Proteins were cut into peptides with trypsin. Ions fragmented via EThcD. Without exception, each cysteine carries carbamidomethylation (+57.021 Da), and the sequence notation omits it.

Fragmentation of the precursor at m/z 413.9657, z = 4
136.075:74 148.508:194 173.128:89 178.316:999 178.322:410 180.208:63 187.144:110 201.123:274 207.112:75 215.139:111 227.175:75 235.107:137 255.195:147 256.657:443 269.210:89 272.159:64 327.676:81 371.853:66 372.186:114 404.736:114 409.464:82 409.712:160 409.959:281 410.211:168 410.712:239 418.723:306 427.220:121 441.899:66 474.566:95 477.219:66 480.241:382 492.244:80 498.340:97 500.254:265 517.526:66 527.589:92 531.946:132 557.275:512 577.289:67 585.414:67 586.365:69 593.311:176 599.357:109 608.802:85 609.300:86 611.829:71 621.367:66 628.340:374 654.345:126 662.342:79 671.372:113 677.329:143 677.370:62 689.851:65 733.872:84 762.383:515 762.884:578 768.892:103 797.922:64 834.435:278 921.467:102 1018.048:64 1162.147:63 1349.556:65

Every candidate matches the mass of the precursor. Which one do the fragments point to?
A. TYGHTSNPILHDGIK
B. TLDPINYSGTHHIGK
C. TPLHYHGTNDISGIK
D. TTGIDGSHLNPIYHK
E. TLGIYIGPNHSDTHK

TLDPINYSGTHHIGK, candidate B. b, y, c and z ions matched: 2 for A, 19 for B, 3 for C, 1 for D and 5 for E.

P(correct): 0.99
Fragment matches:
Y immonium	136.075
a2+	187.144
b2+	215.139
y10+++	371.853
precursor-H2O++++	409.464
precursor-NH3++++	409.712
precursor-NH3++++ iso1	409.959
y8-NH3++	410.211
z8++	410.712
y8++	418.723
b4+	427.220
y12+++	441.899
y13+++	480.241
z9++	492.244
y9++	500.254
y10++	557.275
c11++	608.802
c11++ iso1	609.300
b6+	654.345
y12++	662.342
c6+	671.372
c12++	677.329
z6+H+	677.370
c13++	733.872
c14++	762.383
c14++ iso1	762.884
c7+	834.435
c8+	921.467